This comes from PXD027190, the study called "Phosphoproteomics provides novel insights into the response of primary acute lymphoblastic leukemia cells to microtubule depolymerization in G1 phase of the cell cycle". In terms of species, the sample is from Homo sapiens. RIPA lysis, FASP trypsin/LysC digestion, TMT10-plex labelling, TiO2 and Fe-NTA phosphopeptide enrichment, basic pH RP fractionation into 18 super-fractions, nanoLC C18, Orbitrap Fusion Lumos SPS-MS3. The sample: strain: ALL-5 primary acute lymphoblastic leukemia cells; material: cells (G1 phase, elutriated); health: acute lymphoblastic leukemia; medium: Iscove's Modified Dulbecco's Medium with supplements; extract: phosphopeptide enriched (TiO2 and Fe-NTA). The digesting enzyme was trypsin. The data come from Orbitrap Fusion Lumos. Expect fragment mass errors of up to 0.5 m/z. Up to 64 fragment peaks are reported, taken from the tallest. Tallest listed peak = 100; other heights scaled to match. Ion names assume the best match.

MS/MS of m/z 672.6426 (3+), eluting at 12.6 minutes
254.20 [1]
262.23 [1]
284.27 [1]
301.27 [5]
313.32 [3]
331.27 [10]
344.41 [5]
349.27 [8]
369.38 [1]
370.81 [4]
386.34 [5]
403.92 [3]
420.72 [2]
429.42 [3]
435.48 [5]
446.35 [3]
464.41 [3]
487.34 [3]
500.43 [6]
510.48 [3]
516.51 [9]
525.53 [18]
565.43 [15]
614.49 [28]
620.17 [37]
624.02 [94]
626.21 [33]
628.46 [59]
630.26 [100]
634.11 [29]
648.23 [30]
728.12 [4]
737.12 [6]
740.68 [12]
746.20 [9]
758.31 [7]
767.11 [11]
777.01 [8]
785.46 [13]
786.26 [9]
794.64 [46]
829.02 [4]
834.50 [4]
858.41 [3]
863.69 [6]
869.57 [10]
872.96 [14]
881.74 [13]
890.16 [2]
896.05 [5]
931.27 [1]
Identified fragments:
y_2 +SR	262.23
y_3 +S	349.27
y_4 +D	464.41
y_5 +R	620.17
y_6^2 +W	403.92
b_1 +(+229.16)-R	386.34
b_5	740.68
b_5^2	370.81
b_6 +E	869.57
b_6^2	435.48
b_11^2	777.01
b_12^2 +D	834.50
y_3-18	331.27
y_4-18	446.35
y_9-18^2	565.43
y_14-98^2	767.11
b_11-98^2	728.12
b_12-98^2	785.46
b_13-98^2	829.02
y_9-98^2 or y_13^3	525.53
Putative IDs: {"(+229.16)-RGPAEESSS(+79.97)WRDSSR": "50%", "(+229.16)-RGPAEESS(+79.97)SWRDSSR": "25%", "(+229.16)-RGPAEES(+79.97)SSWRDSSR": "20%"}
Protein: Eukaryotic translation initiation factor 3 subunit A (EIF3A, Q14152) | Position in protein: 1250-1264 | Species: Homo sapiens | Observed mass: 2014.906 Da